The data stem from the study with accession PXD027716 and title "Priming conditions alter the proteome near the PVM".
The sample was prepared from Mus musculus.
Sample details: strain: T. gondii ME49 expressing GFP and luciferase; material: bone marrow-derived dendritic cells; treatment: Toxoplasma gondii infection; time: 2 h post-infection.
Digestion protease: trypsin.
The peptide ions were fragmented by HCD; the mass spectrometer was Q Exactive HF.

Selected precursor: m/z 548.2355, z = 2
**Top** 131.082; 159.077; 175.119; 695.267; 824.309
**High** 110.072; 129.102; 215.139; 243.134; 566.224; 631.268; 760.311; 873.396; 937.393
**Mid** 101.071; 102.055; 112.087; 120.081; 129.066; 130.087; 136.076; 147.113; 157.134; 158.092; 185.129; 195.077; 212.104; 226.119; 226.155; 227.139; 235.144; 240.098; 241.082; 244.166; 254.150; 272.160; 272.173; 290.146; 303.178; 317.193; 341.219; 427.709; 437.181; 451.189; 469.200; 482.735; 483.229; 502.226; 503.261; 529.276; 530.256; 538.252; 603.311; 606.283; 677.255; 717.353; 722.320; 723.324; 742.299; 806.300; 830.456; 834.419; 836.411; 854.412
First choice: LSAEEM[Oxidation]DER (0.98)
Modifications: oxidation on M6
Theoretical neutral mass: 1094.4550 Da
Precursor error: +1.3 ppm
Cleavages seen: 4 of 8
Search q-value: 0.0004
Source protein: Ras GTPase-activating-like protein IQGAP2 (Iqgap2, Q3UQ44)
Protein positions: 23-31
Organism: Mus musculus
Order not shown by the fragments: L1-A3, M6-E8
Annotated peaks: immonium E 102.055 | immonium R-NH3 112.087 | y1-NH3+ 158.092 | y1+ 175.119 | a3+ 244.166 | b3-H2O+ 254.150 | b3+ 272.160 | y4-CH4SO+ 502.226 | y4+ 566.224 | y5-CH4SO+ 631.268 | y5-H2O+ 677.255 | y5+ 695.267 | y6-CH4SO+ 760.311 | y6-H2O+ 806.300 | y6+ 824.309